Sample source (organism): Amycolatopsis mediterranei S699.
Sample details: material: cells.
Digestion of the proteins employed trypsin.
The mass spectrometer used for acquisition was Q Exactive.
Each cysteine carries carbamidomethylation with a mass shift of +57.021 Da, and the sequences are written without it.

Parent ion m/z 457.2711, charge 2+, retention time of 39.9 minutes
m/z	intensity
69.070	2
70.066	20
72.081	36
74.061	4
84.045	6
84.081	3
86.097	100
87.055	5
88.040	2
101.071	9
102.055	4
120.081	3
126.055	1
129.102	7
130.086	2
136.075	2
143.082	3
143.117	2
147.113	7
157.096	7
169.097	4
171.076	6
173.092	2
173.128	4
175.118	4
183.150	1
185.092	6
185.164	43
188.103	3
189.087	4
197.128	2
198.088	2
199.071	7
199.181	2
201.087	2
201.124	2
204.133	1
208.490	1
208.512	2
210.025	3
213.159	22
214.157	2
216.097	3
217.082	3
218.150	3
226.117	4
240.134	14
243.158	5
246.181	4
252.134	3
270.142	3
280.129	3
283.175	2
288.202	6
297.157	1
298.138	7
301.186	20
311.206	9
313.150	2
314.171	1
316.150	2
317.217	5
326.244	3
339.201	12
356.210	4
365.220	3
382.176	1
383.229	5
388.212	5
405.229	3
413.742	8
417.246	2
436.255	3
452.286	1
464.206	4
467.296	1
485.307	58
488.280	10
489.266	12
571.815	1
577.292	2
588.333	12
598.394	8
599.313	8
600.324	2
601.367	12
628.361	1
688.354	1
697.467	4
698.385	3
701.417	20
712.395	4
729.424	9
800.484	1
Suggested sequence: ESVIPAAVK 0.99
Modifications: none; Elemental formula: C41H72N10O13; Calculated monoisotopic mass: 912.5280 Da; Explained intensity: 48%; Backbone bonds with an ion: 6 of 8; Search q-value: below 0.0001; Source protein: Transketolase (RAM_14275, A0A9R0NVE1); Location: 629-637; Taxon: Amycolatopsis mediterranei; Precursor neutral mass: 912.528 Da
Annotation: [(86.10, "Imm-L/I"), (485.31, "y5"), (72.08, "Imm-V"), (70.07, "Imm-P"), (240.13, "int PAA"), (339.20, "int PAAV"), (598.39, "y6"), (129.10, "y1-H2O"), (147.11, "y1"), (199.07, "b2-H2O"), (298.14, "b3-H2O"), (84.05, "Imm-E-H2O"), (243.16, "y5^2+"), (317.22, "y3"), (246.18, "y2"), (169.10, "int PA"), (102.06, "a1"), (189.09, "a2"), (697.47, "y7"), (217.08, "b2"), (84.08, "Imm-K-NH3"), (143.08, "int AA"), (130.09, "y1-NH3"), (316.15, "b3")]
Looks chimeric with: LVIVTSPGK, 2+, precursor 457.29. Ions: y2 204.13, b2 213.16, y3 301.19, b3 326.24, y5 489.27, y6 588.33, y7 701.42, y8 800.48